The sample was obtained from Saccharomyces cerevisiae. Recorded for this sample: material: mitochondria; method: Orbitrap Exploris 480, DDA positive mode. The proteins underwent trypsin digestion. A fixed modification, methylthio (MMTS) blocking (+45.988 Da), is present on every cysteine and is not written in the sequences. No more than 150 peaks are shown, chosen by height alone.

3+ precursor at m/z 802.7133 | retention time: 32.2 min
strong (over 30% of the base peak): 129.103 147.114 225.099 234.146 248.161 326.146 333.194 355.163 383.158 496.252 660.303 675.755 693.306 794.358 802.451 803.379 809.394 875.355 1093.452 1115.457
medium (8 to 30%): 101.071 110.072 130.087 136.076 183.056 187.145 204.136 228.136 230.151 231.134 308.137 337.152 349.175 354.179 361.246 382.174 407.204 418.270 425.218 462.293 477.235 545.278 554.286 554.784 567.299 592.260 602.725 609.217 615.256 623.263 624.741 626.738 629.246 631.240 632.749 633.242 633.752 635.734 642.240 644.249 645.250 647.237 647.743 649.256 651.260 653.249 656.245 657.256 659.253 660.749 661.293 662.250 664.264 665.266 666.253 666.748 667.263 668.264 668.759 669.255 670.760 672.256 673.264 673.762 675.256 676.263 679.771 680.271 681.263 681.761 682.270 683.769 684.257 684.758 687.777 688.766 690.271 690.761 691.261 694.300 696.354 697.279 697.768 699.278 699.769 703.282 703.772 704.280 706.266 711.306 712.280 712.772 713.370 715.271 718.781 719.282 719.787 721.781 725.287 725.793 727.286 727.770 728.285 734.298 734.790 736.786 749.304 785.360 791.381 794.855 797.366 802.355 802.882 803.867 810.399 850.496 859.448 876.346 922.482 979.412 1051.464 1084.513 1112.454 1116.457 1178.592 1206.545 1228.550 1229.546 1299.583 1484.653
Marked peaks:
m/z 147.114: y_1
m/z 333.194: y_2
m/z 660.303: y_5
m/z 797.366: y_6
m/z 1115.457: y_9
m/z 1228.550: y_10
m/z 1299.583: y_11
m/z 1484.653: y_13
m/z 225.099: b_2
m/z 326.146: b_3
m/z 425.218: b_4
m/z 496.252: b_5
m/z 567.299: b_6
m/z 809.394: b_9
m/z 922.482: b_10
m/z 554.286: b_12^2
m/z 1178.592: b_13
m/z 129.103: y_1-H2O
m/z 130.087: y_1-NH3
m/z 1051.464: y_9-CH4SO
m/z 308.137: b_3-H2O
m/z 407.204: b_4-H2O
m/z 791.381: b_9-H2O
m/z 545.278: b_12-H2O^2
m/z 228.136: int GGI
m/z 101.071: imm(Q)
m/z 110.072: imm(H)
m/z 554.784: b_12^2+i
m/z 810.399: b_9+i
m/z 1116.457: y_9+i
m/z 1229.546: y_10+i
Candidate sequences:
#1 SHTVAAQGGINAALGNM[Oxidation]HPDDWK (high, 99%)
Formula: C102H156N32O34S; Theoretical neutral mass: 2405.1182 Da; From protein: Succinate dehydrogenase [ubiquinone] flavoprotein subunit 2, mitochondrial (YJL045W, P47052); Taxon: Saccharomyces cerevisiae; Precursor neutral mass: 2405.118 Da; Stretches of unproven order: S1-H2, Q7-G9, N11-A12, G15-M17, P19-D21